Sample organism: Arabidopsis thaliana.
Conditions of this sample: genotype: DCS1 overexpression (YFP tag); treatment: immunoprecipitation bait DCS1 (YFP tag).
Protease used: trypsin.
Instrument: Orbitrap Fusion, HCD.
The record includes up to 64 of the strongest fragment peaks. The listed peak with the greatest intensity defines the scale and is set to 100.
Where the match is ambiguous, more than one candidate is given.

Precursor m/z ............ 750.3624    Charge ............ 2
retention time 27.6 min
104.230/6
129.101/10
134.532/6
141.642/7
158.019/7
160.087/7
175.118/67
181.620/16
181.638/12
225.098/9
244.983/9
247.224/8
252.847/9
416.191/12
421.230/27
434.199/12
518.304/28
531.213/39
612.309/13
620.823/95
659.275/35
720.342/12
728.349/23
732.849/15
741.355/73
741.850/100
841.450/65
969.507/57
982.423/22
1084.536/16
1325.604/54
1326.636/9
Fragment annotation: [(175.118, "y1 +R"), (518.304, "y4 +NTK"), (841.450, "y7 +PPE"), (421.230, "y7++"), (969.507, "y9 +GA"), (1084.536, "y10 +D"), (620.823, "y11++ +R"), (416.191, "b4"), (531.213, "b5 +D"), (659.275, "b7 +GA"), (982.423, "b10 +PPE"), (1325.604, "b13 +NTK"), (612.309, "y11-NH3++"), (741.355, "p-H2O++"), (741.850, "p-NH3++")]
Proposed peptides: {"GSDRDGAPPENTKR": "strong, 90%"}
Calculated monoisotopic mass: 1498.7124 Da
Error: -1.5 ppm
Backbone bonds with an ion: 6 of 13
Residues whose order the peaks leave open: G1-D3, G6-A7, P8-E10, N11-K13